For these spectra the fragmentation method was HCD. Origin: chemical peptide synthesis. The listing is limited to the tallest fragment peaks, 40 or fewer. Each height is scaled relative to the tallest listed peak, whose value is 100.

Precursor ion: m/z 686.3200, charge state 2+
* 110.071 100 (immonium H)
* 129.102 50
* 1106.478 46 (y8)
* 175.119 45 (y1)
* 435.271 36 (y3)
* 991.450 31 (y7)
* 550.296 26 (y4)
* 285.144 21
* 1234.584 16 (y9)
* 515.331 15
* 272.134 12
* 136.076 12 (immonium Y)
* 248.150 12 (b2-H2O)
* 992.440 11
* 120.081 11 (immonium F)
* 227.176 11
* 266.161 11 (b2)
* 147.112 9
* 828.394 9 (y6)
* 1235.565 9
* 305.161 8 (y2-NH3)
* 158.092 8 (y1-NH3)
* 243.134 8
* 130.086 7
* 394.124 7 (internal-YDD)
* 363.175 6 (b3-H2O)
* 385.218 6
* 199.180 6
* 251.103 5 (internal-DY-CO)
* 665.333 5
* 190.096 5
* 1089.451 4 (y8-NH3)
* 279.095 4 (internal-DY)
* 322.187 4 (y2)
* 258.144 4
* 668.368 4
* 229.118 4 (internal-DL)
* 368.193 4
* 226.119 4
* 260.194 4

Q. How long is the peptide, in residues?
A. Number of residues: 10.

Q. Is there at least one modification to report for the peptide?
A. The answer is no.

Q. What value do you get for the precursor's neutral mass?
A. 1370.625 Da, obtained as 2 × (m/z − 1.00728).

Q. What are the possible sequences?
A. HKDYYDDLFR - 99%

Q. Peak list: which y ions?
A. y1, y2, y3, y4, y6, y7, y8 and y9.

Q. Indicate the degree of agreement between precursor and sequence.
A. The expected m/z is 686.3200, making the error 0.0 ppm.

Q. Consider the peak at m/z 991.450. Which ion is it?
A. The m/z 991.450 peak is y7, meaning the last 7 residues (YYDDLFR), charge 1+.

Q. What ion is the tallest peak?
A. m/z: 110.071 | Ion: immonium H | Description: the immonium ion of histidine